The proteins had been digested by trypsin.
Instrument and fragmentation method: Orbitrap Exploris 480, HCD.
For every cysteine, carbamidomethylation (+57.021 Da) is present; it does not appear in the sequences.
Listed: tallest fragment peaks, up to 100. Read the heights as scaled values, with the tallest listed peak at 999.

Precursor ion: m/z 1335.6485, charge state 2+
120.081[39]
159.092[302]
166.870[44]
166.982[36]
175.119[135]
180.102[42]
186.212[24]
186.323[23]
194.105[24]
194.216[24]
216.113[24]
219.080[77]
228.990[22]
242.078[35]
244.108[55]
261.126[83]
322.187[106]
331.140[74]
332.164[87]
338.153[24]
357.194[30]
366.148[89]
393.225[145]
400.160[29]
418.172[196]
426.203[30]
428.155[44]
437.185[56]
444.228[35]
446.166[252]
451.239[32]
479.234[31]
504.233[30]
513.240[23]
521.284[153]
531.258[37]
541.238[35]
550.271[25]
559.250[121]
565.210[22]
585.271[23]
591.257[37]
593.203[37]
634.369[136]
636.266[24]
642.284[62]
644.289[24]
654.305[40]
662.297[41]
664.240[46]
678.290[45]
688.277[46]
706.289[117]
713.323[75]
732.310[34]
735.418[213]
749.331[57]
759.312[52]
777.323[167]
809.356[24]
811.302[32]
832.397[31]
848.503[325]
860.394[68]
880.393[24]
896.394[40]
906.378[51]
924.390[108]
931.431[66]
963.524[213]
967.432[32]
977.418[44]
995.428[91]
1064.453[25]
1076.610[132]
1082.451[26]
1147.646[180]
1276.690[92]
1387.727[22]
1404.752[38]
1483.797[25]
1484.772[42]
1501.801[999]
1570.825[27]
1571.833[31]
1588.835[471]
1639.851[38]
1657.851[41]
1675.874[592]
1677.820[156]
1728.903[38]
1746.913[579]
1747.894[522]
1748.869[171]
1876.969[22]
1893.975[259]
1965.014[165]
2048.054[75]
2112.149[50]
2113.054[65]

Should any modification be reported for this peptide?
Yes, it bears oxidation on M6.

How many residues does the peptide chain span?
24 residues long.

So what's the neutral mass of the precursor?
The neutral mass is 2669.282 Da, from (m/z − 1.00728) × 2.

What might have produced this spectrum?
DSGWIM(ox)AFASSPQEALDLTLQAFR [very high, 99%]

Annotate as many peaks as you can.
imm(F) = 120.081; imm(W) = 159.092; y1 = 175.119; int GW-CO = 216.113; int M(ox)A = 219.080; b3-H2O = 242.078; int GW = 244.108; int IM(ox) = 261.126; y2 = 322.187; int SGW = 331.140; int IM(ox)A = 332.164; int GWI = 357.194; int M(ox)AF = 366.148; y3 = 393.225; a4 = 418.172; b4-H2O = 428.155; int M(ox)AFA = 437.185; b4 = 446.166; int IM(ox)AF = 479.234; y4 = 521.284; a5 = 531.258; b5-H2O = 541.238; b5 = 559.250; y5 = 634.369; b6-CH4SO = 642.284; int PQEALD = 654.305; a6 = 678.290; b6-H2O = 688.277; b6 = 706.289; b7-CH4SO = 713.323; y6 = 735.418; a7 = 749.331; b7-H2O = 759.312; b7 = 777.323; y7 = 848.503; b8-CH4SO = 860.394; a8 = 896.394; b8-H2O = 906.378; b8 = 924.390; b9-CH4SO = 931.431; y8 = 963.524; a9 = 967.432; b9-H2O = 977.418; b9 = 995.428; b10-H2O = 1064.453; y9 = 1076.610; b10 = 1082.451; y10 = 1147.646; y11 = 1276.690; y12-NH3 = 1387.727; y12 = 1404.752; y13-H2O = 1483.797; y13-NH3 = 1484.772; y13 = 1501.801; y14-H2O = 1570.825; y14-H2O M+1 = 1571.833; y14 = 1588.835; y15-H2O = 1657.851; y15 = 1675.874; y16-H2O = 1728.903; y16 = 1746.913; y17-NH3 = 1876.969; y17 = 1893.975; y18 = 1965.014; y19-CH4SO = 2048.054

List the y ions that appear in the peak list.
y1, y2, y3, y4, y5, y6, y7, y8, y9, y10, y11, y12, y13, y14, y15, y16, y17 and y18.

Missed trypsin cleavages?
Count: 0.

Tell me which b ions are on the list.
b4, b5, b6, b7, b8, b9 and b10.

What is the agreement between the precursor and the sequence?
Compared with the calculated m/z (1335.6471), the error amounts to +1.1 ppm.